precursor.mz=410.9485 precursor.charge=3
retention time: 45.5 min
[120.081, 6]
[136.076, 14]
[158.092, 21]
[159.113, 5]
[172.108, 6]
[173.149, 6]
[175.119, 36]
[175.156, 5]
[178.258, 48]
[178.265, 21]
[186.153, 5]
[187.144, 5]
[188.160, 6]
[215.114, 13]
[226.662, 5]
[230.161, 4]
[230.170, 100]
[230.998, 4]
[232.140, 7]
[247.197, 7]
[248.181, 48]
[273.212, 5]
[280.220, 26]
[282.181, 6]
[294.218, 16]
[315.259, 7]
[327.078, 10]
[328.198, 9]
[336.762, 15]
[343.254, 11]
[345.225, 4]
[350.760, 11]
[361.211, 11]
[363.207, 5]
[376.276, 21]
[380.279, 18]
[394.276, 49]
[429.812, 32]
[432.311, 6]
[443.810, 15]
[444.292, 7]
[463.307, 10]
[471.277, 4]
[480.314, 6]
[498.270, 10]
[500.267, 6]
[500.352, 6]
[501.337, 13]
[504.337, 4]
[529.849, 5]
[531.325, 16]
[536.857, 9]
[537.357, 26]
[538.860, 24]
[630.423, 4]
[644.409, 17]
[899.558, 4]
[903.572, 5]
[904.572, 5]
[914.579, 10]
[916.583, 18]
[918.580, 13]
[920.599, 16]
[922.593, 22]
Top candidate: (tmt)-K(tmt)LSVLGR (firm, 99%)
Elemental formula: C50[13C]8H105N13[15N]2O13
Share of listed intensity explained: 36%
Residues whose order the peaks leave open: none
Annotated peaks: 175.119 (y1) | 232.140 (y2) | 345.225 (y3) | 444.292 (y4) | 531.325 (y5) | 644.409 (y6) | 294.218 (b1^2+) | 350.760 (b2^2+) | 394.276 (b3^2+) | 443.810 (b4^2+) | 500.352 (b5^2+) | 158.092 (y1-NH3) | 215.114 (y2-NH3) | 328.198 (y3-NH3) | 230.170 (intact tag)

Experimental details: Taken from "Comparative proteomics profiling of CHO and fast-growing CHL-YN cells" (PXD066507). The sample comes from Cricetulus griseus. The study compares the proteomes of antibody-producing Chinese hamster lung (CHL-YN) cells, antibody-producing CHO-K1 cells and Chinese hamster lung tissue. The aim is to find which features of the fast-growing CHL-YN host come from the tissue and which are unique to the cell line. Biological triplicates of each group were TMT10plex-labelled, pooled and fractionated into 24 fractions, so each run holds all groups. Sample details: tmt channels: CHO-K1-IgG cells, CHL-YN-IgG cells, lung tissue (triplicates); fraction: 23. Proteins were subjected to digestion with trypsin. Precursors were fragmented using HCD; instrument: Orbitrap Fusion Lumos.